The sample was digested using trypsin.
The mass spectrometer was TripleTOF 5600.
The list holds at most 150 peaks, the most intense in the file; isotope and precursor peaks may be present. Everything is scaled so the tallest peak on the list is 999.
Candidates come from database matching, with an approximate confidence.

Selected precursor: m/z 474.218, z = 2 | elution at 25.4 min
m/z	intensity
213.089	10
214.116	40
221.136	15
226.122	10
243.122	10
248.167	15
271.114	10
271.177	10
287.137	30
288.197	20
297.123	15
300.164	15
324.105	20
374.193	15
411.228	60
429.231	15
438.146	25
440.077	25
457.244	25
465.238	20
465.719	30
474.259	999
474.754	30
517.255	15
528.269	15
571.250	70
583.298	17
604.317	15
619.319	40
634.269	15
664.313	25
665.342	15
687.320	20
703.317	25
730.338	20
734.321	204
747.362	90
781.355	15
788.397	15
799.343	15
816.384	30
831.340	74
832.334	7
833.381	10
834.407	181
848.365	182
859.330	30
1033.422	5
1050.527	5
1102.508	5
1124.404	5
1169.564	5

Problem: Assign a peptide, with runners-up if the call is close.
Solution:
1. VNYC[Carbamidomethyl]YTK | 99%

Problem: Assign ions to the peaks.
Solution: y3+ at 411.228 | y4+ at 571.250 | y5+ at 734.321 | y6+ at 848.365 | b2+ at 214.116 | y6-NH3+ at 831.340 | int(NYC[Carbamidomethyl]) at 438.146

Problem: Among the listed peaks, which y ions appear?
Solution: y3, y4, y5 and y6.

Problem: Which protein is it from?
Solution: Fibrillin 1 (FBN1, A0A8K9X9E6), residues 2040 to 2046.

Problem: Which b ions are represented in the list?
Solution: b2.